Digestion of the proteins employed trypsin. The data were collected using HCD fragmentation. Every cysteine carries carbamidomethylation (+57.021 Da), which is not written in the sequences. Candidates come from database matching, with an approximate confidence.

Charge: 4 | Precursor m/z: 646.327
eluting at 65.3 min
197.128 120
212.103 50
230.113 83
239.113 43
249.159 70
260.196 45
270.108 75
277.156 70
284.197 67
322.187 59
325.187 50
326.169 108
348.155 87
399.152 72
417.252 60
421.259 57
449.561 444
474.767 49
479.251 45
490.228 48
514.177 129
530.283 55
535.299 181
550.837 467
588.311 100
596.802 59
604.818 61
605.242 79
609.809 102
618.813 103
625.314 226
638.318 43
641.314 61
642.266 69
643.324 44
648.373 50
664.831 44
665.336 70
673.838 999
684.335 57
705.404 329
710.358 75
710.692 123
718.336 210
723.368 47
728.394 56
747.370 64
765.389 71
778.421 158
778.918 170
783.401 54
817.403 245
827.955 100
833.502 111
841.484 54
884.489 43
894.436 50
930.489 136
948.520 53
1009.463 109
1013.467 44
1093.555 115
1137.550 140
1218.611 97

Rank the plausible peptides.
#1 [Gln->pyro-Glu]-QLTQTTHTDKVPGDEDKGINVFR, probability 99%

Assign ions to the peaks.
322.187: y2 | 421.259: y3 | 535.299: y4 | 648.373: y5 | 705.404: y6 | 833.502: y7 | 417.252: y7++ | 948.520: y8 | 474.767: y8++ | 596.802: y10++ | 625.314: y11++ | 673.838: y12++ | 449.561: y12+++ | 723.368: y13++ | 710.358: y19+++ | 326.169: b3 | 894.436: b8 | 1009.463: b9 | 1137.550: b10 | 618.813: b11++ | 530.283: y9-H2O++ | 664.831: y12-H2O++ | 778.421: y14-H2O++ | 778.918: y14-NH3++ | 638.318: b6-H2O | 1218.611: b11-H2O | 609.809: b11-H2O++ | 197.128: a2 | 212.103: internal TQ-H2O | 230.113: internal TQ | 239.113: internal TH | 270.108: internal PGD | 399.152: internal PGDE | 514.177: internal PGDED | 665.336: y12-H2O++ iso1 | 710.692: y19+++ iso1